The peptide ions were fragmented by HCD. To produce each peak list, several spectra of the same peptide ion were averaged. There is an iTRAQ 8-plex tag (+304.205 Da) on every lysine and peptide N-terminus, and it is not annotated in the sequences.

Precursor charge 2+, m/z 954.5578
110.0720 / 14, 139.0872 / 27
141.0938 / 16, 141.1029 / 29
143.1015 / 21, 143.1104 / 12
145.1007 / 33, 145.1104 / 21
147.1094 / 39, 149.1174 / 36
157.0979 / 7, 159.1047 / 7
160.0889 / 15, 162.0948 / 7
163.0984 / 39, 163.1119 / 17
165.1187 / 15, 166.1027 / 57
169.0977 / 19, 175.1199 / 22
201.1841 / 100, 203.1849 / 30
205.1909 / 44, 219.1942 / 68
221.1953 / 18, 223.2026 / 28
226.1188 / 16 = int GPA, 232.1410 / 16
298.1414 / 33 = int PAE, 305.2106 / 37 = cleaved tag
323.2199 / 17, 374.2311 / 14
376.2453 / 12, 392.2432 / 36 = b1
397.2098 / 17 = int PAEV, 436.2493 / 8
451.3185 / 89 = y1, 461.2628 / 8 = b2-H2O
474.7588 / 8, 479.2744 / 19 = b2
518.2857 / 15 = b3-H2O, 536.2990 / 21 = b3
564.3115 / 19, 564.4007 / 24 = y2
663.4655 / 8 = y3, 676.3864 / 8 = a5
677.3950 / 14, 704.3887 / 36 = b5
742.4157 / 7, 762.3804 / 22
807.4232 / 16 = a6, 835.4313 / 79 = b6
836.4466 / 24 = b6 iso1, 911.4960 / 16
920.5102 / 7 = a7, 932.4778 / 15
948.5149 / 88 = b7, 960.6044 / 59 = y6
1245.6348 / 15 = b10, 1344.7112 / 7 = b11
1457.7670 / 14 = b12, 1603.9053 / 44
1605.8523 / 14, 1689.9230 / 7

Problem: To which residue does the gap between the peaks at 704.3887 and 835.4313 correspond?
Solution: Gap 131.0426: methionine (M), residue mass 131.0405.

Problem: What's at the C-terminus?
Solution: That is lysine (K).

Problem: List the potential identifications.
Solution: SSGPAMLPAEVLK - 0.99